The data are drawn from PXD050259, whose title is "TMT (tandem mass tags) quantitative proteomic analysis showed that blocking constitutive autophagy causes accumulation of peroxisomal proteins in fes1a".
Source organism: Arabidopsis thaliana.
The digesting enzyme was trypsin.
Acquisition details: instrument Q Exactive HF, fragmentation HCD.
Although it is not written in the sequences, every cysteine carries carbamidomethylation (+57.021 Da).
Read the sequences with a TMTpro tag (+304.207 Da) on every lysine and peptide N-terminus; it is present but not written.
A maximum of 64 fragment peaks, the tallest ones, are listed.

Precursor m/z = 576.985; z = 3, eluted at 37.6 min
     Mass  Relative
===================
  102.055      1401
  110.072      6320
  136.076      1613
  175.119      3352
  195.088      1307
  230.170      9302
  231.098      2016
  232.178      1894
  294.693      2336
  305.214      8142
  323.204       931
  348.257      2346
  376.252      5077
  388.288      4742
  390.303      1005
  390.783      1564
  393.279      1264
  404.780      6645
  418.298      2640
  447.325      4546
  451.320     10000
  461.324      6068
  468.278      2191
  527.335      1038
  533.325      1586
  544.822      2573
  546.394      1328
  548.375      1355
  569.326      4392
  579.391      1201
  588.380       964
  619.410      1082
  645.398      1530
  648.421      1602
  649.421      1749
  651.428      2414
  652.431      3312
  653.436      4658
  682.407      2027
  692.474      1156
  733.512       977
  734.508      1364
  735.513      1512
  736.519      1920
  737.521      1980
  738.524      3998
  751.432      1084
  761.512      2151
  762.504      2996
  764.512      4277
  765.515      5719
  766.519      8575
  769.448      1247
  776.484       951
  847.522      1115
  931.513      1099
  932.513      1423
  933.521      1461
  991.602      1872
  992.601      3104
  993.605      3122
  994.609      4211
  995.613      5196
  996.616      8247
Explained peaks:
102.055 → E immonium
110.072 → H immonium
136.076 → Y immonium
294.693 → y2^2
305.214 → whole tag
323.204 → y3^2
451.320 → y1
468.278 → b1
569.326 → b2
588.380 → y2
645.398 → y3
682.407 → b3
751.432 → b4-H2O
769.448 → b4
What it could be:
- YTISEADGHK [99%]
Cleavages seen: 7 of 9 | Protein: Small ribosomal subunit protein RACK1y (RACK1B, Q9C4Z6) | Position in protein: 140-149 | Taxon: Arabidopsis thaliana | Observed mass: 1727.933 Da | Order not shown by the fragments: E5-D7